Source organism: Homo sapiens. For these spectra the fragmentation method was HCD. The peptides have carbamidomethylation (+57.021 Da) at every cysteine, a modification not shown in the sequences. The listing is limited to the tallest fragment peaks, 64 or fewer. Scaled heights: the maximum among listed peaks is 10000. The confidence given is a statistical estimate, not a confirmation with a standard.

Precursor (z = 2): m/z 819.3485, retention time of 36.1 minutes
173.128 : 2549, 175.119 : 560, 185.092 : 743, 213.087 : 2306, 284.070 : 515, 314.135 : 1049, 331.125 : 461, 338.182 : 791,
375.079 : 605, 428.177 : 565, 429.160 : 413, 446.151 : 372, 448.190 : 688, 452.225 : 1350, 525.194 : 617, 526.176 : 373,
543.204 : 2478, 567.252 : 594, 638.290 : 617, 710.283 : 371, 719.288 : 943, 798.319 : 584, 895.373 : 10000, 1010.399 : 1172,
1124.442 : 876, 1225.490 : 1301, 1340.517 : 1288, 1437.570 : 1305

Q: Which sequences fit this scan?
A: SIPN(deam)TNDPCADNYR (confident)

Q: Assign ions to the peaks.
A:
y7 895.373
a2 173.128
internal PN(deam)TND 543.204
internal PN(deam) 213.087
y3 452.225
y12 1437.570
y10 1225.490
y11 1340.517
y8 1010.399
internal PN(deam)T 314.135
y12^2 719.288
y9 1124.442
y2 338.182
internal PN(deam)-CO 185.092
y7^2 448.190
y5 638.290
y4 567.252
y6 798.319
internal PN(deam)TN 428.177
y1 175.119
internal N(deam)TN 331.125
internal N(deam)TND 446.151
y12-H2O^2 710.283

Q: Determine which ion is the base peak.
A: You are looking at y7 at m/z 895.373, which corresponds to the last 7 residues (PCADNYR), charge 1+.